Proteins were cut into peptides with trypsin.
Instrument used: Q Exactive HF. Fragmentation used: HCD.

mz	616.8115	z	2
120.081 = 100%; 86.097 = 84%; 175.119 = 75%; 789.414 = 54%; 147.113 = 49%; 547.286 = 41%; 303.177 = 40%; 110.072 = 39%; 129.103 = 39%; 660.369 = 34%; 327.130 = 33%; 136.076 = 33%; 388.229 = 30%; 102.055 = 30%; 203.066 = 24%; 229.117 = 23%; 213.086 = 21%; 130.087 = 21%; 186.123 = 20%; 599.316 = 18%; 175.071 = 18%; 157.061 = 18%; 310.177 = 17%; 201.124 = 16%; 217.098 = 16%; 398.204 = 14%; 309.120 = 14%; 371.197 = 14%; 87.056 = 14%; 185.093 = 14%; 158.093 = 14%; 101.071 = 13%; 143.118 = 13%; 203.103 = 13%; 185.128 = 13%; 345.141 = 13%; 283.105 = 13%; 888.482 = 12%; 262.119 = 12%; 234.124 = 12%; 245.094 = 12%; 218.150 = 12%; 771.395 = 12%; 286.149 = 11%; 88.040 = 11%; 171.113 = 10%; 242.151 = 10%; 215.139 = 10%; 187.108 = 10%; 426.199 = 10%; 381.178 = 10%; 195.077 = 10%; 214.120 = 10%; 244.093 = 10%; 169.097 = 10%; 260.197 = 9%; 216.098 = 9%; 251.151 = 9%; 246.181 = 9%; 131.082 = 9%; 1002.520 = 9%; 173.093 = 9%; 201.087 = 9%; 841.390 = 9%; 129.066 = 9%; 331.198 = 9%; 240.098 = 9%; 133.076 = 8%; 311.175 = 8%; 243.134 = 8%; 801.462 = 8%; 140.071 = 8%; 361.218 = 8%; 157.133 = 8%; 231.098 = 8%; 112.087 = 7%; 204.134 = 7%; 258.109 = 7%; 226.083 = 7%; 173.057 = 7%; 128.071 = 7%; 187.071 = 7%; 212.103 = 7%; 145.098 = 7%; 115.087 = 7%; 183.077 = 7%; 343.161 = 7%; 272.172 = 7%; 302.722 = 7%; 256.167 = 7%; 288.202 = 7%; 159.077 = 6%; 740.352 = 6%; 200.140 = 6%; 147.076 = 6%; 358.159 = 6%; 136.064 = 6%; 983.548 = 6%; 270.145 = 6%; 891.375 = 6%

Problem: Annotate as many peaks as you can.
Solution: Imm-L/I = 86.097, y_1 = 175.119, y_7 = 789.414, y_5 = 547.286, y_6 = 660.369, b_3-H2O = 327.130, a_1 = 102.055, b_2-H2O = 213.086, Imm-N = 87.056, y_1-NH3 = 158.093, a_2 = 203.103, b_3 = 345.141, y_8 = 888.482, y_7-H2O = 771.395, b_4-H2O = 426.199, y_9 = 1002.520, y_3 = 361.218, b_2 = 231.098, Imm-R-NH3 = 112.087, internal NVE = 343.161

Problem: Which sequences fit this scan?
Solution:
1. ETNVEIGESVR	99%